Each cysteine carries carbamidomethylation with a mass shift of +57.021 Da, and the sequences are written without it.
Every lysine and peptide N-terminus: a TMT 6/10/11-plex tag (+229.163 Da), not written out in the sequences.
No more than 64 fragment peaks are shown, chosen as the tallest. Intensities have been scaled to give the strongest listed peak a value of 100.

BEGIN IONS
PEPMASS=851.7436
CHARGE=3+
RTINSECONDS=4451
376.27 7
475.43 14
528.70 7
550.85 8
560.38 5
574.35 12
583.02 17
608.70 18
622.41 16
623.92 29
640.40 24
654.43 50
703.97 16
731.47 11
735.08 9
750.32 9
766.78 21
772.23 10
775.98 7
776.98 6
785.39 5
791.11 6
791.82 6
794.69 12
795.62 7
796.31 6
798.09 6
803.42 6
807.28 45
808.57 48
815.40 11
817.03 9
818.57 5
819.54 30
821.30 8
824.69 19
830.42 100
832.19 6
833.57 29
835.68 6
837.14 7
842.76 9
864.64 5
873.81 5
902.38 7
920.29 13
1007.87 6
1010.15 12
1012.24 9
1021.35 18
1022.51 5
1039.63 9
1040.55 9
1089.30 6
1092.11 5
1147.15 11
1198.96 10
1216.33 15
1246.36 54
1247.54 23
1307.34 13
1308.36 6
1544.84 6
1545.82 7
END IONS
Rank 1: LM[Oxidation]CSLCHCPGATIGCDVK, probability 99%
Error: +0.2 ppm; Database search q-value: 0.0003
Annotated peaks:
| m/z | ion |
|---|---|
| 1246.36 | y10 |
| 654.43 | b8++ |
| 807.28 | y5 |
| 623.92 | y10++ |
| 1247.54 | y10 M+1 |
| 766.78 | b11++ |
| 1021.35 | y7 |
| 703.97 | y11++ |
| 920.29 | y6 |
| 1307.34 | b8 |
| 1010.15 | b6 |
| 574.35 | b7++ |
| 731.47 | b10++ or y17-H2O+++ |
| 772.23 | y12++ |
| 750.32 | y4 |
| 1039.63 | b16++ |
| 817.03 | b12++ |
| 1089.30 | b17++ |
| 1308.36 | b8 M+1 |
| 832.19 | b5-H2O |
| 873.81 | b13++ |
| 1022.51 | y7 M+1 |

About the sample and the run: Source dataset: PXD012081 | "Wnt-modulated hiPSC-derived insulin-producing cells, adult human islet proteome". Source organism: Homo sapiens. Experimental condition: run type: fraction series; material: hiPSC-derived pancreatic endocrine cells and adult pancreatic islets (mixed in TMT pool); extract: basic pH reversed-phase peptide fraction. The peptides come from proteins digested with trypsin. Acquired on Orbitrap Fusion with CID. Fragment masses are of low resolution, good to about 0.5 m/z.